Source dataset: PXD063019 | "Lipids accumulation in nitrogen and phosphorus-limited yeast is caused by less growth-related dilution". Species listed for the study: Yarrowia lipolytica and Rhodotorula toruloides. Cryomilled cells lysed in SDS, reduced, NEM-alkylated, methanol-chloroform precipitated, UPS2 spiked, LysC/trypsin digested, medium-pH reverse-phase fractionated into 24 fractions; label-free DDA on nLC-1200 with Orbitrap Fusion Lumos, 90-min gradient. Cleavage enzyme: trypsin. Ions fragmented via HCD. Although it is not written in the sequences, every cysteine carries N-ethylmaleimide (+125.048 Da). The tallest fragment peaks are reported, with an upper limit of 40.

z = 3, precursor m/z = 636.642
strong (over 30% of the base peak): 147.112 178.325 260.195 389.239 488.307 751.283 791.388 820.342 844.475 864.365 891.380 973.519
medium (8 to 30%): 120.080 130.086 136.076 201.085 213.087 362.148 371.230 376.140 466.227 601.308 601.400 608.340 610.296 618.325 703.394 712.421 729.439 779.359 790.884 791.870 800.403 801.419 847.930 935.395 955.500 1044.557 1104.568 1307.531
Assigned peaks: 147.11 [y(1)]; 260.20 [y(2)]; 389.24 [y(3)]; 488.31 [y(4)]; 844.48 [y(7)]; 973.52 [y(8)]; 1044.56 [y(9)]; 791.87 [y(14)^2+]; 213.09 [b(2)]; 751.28 [b(7)]; 864.37 [b(8)]; 935.40 [b(9)]; 1307.53 [b(12)]; 130.09 [y(1)-NH3]; 371.23 [y(3)-H2O]; 712.42 [y(6)-NH3]; 955.50 [y(8)-H2O]; 466.23 [b(5)-H2O]; 201.09 [int(AE)]
Candidate sequences:
1. DPITGDQLAEDQLVEIK with an aluminium ion in place of three protons (+23.958 Da); the site is not settled (prob. 0.90)